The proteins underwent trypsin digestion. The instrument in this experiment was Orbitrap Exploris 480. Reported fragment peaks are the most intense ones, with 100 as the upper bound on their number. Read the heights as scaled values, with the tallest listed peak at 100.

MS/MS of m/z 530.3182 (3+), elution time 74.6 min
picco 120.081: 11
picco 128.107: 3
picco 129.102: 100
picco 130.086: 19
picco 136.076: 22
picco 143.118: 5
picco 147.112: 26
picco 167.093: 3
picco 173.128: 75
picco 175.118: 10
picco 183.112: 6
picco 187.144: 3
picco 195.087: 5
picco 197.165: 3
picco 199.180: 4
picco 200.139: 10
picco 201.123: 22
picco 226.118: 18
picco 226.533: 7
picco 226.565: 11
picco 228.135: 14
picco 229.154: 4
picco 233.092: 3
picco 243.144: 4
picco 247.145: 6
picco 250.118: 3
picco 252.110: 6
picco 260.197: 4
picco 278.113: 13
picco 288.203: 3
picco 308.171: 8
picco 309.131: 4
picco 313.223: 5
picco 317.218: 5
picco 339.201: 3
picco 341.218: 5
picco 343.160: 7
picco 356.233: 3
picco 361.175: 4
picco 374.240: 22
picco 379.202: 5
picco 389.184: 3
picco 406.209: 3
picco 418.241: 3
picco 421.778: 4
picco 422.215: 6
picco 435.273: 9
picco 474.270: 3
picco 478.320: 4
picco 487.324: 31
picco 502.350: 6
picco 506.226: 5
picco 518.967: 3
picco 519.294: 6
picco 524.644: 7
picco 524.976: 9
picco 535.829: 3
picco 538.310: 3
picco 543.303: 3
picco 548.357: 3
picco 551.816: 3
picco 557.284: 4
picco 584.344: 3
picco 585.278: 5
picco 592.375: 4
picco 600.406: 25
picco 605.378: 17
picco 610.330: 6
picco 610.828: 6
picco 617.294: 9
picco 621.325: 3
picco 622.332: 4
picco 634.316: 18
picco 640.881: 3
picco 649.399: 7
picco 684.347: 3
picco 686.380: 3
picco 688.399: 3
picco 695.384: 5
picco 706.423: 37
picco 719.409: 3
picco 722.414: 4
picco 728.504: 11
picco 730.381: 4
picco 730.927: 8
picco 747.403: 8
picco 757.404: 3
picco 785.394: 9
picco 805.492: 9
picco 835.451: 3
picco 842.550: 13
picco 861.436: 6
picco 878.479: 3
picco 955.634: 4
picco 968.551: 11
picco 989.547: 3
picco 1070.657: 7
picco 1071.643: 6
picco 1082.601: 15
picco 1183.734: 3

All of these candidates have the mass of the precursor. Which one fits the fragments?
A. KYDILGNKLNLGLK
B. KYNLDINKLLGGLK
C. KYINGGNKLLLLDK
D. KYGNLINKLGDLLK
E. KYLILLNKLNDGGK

Choice B, KYNLDINKLLGGLK. Totals of matched b and y ions: 5 for A, 24 for B, 6 for C, 5 for D and 3 for E.

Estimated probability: 99%
Annotated peaks: 147.112 -> y1+ +K, 260.197 -> y2+ +L, 317.218 -> y3+ +G, 374.240 -> y4+ +G, 487.324 -> y5+ +L, 600.406 -> y6+ +L, 728.504 -> y7+ +K, 842.550 -> y8+ +N, 421.778 -> y8++, 955.634 -> y9+ +I, 478.320 -> y9++, 1070.657 -> y10+ +D, 535.829 -> y10++, 1183.734 -> y11+ +L, 592.375 -> y11++, 649.399 -> y12++ +N, 730.927 -> y13++ +Y, 406.209 -> b3+ +KYN, 519.294 -> b4+ +L, 634.316 -> b5+ +D, 747.403 -> b6+ +I, 861.436 -> b7+ +N, 989.547 -> b8+ +K, 551.816 -> b9++ +L, 129.102 -> y1-H2O+, 130.086 -> y1-NH3+, 640.881 -> y12-NH3++, 722.414 -> y13-NH3++, 389.184 -> b3-NH3+, 617.294 -> b5-NH3+, 730.381 -> b6-NH3+, 422.215 -> b7-H2O++, 543.303 -> b9-NH3++, 719.409 -> a6+, 524.644 -> p-NH3+++, 228.135 -> LGG internal, 341.218 -> LLGG internal, 343.160 -> NLD internal, 506.226 -> YNLD internal, 136.076 -> Imm-Y, 524.976 -> p-NH3+++ 13C
Probably mixed in: TVLGHNYVTGLFLR, 3+, precursor 530.63. Ions: 175.118 -> y1+, 201.123 -> b2+, 288.203 -> y2+, 435.273 -> y3+, 548.357 -> y4+, 605.378 -> y5+, 622.332 -> b6+, 706.423 -> y6+, 785.394 -> b7+, 805.492 -> y7+, 968.551 -> y8+, 1082.601 -> y9+